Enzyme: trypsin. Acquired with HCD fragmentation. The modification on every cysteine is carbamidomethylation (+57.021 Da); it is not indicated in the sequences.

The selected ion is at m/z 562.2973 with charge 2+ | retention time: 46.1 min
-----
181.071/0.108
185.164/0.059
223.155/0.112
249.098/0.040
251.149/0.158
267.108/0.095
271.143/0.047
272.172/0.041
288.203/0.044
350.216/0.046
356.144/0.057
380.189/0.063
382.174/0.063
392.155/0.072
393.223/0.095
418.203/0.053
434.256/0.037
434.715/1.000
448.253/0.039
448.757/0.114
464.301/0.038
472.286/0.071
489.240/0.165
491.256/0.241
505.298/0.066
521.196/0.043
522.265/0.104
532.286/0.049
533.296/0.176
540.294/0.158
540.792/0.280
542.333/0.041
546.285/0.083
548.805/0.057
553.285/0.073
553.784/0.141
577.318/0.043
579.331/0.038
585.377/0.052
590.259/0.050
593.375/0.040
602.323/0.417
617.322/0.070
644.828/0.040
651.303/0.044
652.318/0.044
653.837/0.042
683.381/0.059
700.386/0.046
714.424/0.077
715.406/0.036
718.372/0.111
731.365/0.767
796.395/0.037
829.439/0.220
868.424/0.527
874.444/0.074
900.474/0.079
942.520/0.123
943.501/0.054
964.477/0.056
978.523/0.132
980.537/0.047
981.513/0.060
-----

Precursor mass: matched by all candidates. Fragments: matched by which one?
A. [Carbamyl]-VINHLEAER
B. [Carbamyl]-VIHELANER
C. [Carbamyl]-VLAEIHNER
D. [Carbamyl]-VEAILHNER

Answer: B

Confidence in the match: 99%
Assigned peaks: 223.155 [int. IH-CO]; 249.098 [int. HE-H2O]; 251.149 [int. IH]; 267.108 [int. HE]; 380.189 [int. IHE]; 393.223 [b3]; 418.203 [y3]; 434.715 [y7++]; 489.240 [y4]; 491.256 [y8++]; 522.265 [b4]; 553.285 [parent-H2O++]; 553.784 [parent-NH3++]; 602.323 [y5]; 731.365 [y6]; 868.424 [y7]; 964.477 [y8-NH3]; 981.513 [y8]